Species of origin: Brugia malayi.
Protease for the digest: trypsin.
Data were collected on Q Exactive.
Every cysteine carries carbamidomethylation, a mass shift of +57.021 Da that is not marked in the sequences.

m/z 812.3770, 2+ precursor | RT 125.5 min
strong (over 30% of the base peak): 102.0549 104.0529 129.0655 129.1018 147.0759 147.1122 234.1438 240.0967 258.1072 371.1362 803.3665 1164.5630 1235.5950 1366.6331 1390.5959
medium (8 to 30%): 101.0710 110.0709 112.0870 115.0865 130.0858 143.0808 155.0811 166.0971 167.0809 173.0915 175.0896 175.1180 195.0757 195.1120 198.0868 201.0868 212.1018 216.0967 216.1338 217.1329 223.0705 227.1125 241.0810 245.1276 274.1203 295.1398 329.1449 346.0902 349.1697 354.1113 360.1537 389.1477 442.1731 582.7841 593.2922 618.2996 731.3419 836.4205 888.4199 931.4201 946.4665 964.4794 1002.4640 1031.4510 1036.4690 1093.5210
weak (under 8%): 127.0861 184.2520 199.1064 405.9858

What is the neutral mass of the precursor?
Subtract 1.00728 from the m/z and multiply the result by 2: 1622.739 Da.

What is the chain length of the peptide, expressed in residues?
It has 14 residues.

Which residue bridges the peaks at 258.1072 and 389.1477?
The gap is 131.0405, which matches methionine (M), residue mass 131.0405.

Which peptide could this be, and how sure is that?
EQMAAEQSRPFDSK
Match confidence: very high

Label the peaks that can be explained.
101.0710 -> imm. Q, 102.0549 -> a1, 104.0529 -> imm. M, 112.0870 -> imm. R-NH3, 115.0865 -> int(AA-CO), 129.1018 -> y1-H2O, 130.0858 -> y1-NH3, 143.0808 -> int(AA), 147.1122 -> y1, 173.0915 -> int(AE-CO), 198.0868 -> int(QS-H2O), 201.0868 -> int(AE), 216.0967 -> int(QS), 216.1338 -> y2-H2O, 217.1329 -> int(PF-CO), 234.1438 -> y2, 240.0967 -> b2-H2O, 241.0810 -> b2-NH3, 245.1276 -> int(PF), 258.1072 -> b2, 274.1203 -> int(MAA), 329.1449 -> int(AEQ), 349.1697 -> y3, 360.1537 -> int(PFD), 371.1362 -> b3-H2O, 389.1477 -> b3, 442.1731 -> b4-H2O, 582.7841 -> y10^2, 593.2922 -> y5, 618.2996 -> y11^2, 803.3665 -> p-H2O^2, 836.4205 -> y7, 946.4665 -> y8-H2O, 964.4794 -> y8, 1031.4510 -> b9, 1093.5210 -> y9, 1164.5630 -> y10, 1235.5950 -> y11, 1366.6331 -> y12, 1390.5959 -> b12

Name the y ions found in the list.
y1, y2, y3, y5, y7, y8, y9, y10, y11 and y12.

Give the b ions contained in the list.
b2, b3, b9 and b12.

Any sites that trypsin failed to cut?
The peptide contains none.